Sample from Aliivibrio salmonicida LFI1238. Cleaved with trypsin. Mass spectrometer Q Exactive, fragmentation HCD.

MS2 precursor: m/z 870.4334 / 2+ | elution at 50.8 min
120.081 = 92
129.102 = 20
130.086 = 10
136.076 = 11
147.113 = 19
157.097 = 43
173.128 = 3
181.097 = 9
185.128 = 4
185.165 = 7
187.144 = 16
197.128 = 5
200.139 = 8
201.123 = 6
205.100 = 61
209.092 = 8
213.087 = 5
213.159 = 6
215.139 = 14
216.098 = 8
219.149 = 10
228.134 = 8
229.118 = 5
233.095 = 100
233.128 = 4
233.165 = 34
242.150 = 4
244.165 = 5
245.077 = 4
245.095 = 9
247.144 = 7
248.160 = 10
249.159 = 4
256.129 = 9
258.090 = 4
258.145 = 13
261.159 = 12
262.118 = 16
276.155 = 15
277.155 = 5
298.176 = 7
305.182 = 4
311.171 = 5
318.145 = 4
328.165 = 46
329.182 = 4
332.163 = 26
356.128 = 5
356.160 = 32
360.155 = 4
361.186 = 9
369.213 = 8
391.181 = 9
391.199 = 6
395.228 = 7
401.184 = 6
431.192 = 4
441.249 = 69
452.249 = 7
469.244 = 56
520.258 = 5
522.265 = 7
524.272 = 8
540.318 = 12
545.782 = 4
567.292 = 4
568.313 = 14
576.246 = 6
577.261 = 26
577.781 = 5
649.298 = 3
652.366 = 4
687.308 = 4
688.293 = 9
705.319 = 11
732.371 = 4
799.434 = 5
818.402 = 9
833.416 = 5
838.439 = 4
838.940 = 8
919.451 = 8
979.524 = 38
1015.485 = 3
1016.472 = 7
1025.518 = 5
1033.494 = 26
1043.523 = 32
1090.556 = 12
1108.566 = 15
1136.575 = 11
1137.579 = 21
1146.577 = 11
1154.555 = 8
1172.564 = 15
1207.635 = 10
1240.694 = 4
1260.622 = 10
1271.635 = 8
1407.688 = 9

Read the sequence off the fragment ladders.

Taking the precursor at m/z 870.4334 with its charge of 2+, we get a neutral mass of 1738.852 Da.

y series read C-terminus first; origin at water plus a proton (19.018):
y1 147.113: +128.095 = K
y2 248.160: +101.047 = T
y3 395.228: +147.068 = F
y4 524.272: +129.044 = E
y5 652.366: +128.094 = K
y6 799.434: +147.068 = F
y8 1043.523: +244.089 = a gap that may be D + E, or M(+15.99) + P (this step gives no order)
y9 1172.564: +129.041 = E
y10 1271.635: +99.071 = V
Gap between the last y ion and the whole peptide (MH+): 468.22 = residues left unassigned

From the N-terminus, the b series, with one proton (1.007) as its origin:
b2 209.092: +208.085 = a gap that may be A + H (this step gives no order)
b3 356.160: +147.068 = F
b4 469.244: +113.084 = L/I
b5 568.313: +99.069 = V

Sequence with mass gaps: (208.085 Da)FLVE(244.089 Da)FKEFTK. L is written for L/I.

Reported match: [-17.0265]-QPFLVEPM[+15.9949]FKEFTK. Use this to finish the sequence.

The gap of 208.085 is [-17.0265]-QP, calculated 208.085.
The gap of 244.089 is PM[+15.9949], calculated 244.088.
Calculated mass 1738.864 Da; observed 1738.852 Da.

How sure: 0.90
Assignments: y1 at 147.11, y2 at 248.16, y3 at 395.23, y4 at 524.27, y5 at 652.37, y6 at 799.43, y8 at 1043.52, y8^2+ at 522.27, y9 at 1172.56, y10 at 1271.64, b2 at 209.09, b3 at 356.16, b4 at 469.24, b5 at 568.31, y1-18 at 129.10, y1-17 at 130.09, y8-64 at 979.52, y8-18 at 1025.52, y9-64 at 1108.57, y9-18 at 1154.56, y9-18^2+ at 577.78, y10-64 at 1207.64, a2 at 181.10, a3 at 328.17, a4 at 441.25, a5 at 540.32, precursor-64^2+ at 838.44, internal-PM[+15.9949]FK at 520.26, internal-PM[+15.9949]FKE at 649.30, immonium F at 120.08, precursor-64^2+ M+1 at 838.94
Probable co-eluting peptide: TMVFNINTLQWDEK/2 at m/z 869.93, with b2 at 233.10, y2 at 276.16, b3 at 332.16, y3 at 391.18, y4 at 577.26, y5 at 705.32, y6 at 818.40, y7 at 919.45, y8 at 1033.49, y9 at 1146.58, y10 at 1260.62, y11 at 1407.69